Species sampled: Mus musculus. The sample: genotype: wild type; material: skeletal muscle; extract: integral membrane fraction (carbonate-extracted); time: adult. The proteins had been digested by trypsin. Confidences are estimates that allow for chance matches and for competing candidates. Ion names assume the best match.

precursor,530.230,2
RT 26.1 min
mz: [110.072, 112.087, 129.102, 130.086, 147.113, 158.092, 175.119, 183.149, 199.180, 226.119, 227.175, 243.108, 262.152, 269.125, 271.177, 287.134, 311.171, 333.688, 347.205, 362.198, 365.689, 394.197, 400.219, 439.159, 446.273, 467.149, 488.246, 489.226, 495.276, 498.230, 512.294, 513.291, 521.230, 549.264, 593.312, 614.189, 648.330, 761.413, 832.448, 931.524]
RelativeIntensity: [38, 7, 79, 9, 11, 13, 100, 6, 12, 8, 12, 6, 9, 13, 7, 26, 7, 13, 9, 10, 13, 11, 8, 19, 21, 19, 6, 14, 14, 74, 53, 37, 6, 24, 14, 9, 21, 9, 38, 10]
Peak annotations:
175.119 y1
498.230 precursor-CH4SO^2
110.072 imm. H
446.273 y4
439.159 a4
467.149 b4
593.312 y5
158.092 y1-NH3
365.689 y6^2
333.688 y6-CH4SO^2
394.197 y7^2
362.198 y7-CH4SO^2
347.205 y3
614.189 b5
112.087 imm. R-NH3
521.230 precursor-H2O^2
Leading candidate: [Formyl]-EDGHM[Oxidation]VTAR
Chance of being right: 80%
Next best: none found